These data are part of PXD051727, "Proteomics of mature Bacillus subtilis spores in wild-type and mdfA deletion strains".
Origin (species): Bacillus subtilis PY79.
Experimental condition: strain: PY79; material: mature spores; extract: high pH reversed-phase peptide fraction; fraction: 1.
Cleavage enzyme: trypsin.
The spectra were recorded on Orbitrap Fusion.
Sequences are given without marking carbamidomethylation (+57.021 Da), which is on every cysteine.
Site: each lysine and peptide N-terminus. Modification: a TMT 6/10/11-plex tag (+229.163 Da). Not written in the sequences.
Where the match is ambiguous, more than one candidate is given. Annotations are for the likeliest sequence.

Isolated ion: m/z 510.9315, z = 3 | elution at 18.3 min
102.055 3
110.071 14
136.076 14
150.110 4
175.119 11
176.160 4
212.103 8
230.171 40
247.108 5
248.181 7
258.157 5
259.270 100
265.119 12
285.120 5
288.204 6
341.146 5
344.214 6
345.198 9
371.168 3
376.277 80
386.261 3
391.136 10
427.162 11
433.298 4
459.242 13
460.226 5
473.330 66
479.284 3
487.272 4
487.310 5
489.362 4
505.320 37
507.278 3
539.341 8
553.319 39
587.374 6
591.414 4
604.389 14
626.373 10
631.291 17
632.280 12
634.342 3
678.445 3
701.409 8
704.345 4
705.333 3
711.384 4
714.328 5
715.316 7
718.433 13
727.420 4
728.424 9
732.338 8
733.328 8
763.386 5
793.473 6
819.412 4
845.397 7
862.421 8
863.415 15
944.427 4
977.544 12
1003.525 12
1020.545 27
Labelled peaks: [(376.28, "y1 +K"), (473.33, "y2 +P"), (587.37, "y3 +N"), (344.21, "b1 +N"), (459.24, "b2 +N(deam)"), (631.29, "b4 +GD"), (732.34, "b5 +T"), (944.43, "b7 +PN(deam)"), (714.33, "b5-H2O"), (715.32, "b5-NH3"), (704.35, "a5"), (230.17, "tag ion")]
Hits: {"NN(deam)GDTPN(deam)NPK": 0.65, "N(deam)NGDTPN(deam)NPK": 0.10, "N(deam)N(deam)GDTPNNPK": 0.10, "something unlisted": 0.15}
Protein's organism: Bacillus subtilis | Precursor neutral mass: 1529.773 Da